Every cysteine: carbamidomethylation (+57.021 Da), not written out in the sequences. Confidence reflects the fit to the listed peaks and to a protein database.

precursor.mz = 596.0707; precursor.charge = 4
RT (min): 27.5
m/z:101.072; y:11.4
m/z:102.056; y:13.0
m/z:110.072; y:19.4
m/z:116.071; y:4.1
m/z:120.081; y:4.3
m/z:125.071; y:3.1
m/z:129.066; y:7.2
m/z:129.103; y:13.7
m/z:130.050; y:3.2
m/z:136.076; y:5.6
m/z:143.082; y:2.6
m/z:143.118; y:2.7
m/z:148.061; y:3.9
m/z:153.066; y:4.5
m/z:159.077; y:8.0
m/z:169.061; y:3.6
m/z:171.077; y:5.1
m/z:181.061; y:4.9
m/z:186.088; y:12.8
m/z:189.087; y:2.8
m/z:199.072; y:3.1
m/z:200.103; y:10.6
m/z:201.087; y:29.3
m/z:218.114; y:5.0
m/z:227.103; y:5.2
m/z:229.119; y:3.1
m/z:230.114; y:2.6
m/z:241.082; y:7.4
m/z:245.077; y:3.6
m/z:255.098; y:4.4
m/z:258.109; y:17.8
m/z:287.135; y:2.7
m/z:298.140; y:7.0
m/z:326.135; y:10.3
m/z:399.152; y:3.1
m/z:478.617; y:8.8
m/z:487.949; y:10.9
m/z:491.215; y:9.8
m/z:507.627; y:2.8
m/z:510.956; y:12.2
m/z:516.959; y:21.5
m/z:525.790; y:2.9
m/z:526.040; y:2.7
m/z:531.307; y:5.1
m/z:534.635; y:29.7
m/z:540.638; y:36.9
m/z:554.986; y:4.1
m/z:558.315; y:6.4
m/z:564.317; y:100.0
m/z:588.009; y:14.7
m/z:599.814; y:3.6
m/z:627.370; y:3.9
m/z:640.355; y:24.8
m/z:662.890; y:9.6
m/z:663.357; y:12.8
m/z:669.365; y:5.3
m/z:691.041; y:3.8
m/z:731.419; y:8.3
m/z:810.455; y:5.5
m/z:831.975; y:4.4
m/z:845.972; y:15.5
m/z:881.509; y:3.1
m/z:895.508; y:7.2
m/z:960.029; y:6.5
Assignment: KSRRELLELQAHSAAVESTGQA, probability 90%
Modifications: none
Chemical formula: C99H169N33O35
Calculated mass: 2380.2459 Da
Matched intensity: 63%
Protein match: Major vault protein (A0A1I8JD39)
Neutral mass: 2380.254 Da
Order not fixed by the main ion series: K1-Q10, T19-G20, Q21-A22
Fragment matches:
- y2, 218.114
- b10^2, 627.370
- b11^2, 662.890
- b12^2, 731.419
- b12^3, 487.949
- b13^3, 516.959
- b14^2, 810.455
- b14^3, 540.638
- b15^2, 845.972
- b15^3, 564.317
- b16^2, 895.508
- b17^2, 960.029
- b17^3, 640.355
- b18^3, 669.365
- y2-H2O, 200.103
- y2-NH3, 201.087
- y3-NH3, 258.109
- int(AA), 143.082
- int(SA), 159.077
- int(ST-H2O), 171.077
- int(GQ), 186.088
- int(ST), 189.087
- int(VE), 229.119
- int(SAA), 230.114
- int(TGQ), 287.135
- immonium Q, 101.072
- immonium E, 102.056
- immonium H, 110.072

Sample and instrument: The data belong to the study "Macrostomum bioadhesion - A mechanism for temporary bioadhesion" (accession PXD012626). Derived from Macrostomum lignano. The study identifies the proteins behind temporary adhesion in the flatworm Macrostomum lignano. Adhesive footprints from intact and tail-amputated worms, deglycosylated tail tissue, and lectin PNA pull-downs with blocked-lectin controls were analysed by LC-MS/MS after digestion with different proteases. Sample conditions: strain: DV1; material: tail tissue; extract: deglycosylated. Peptides were produced with Lys-N as the protease. Instrument used: Q Exactive. Fragmentation used: HCD.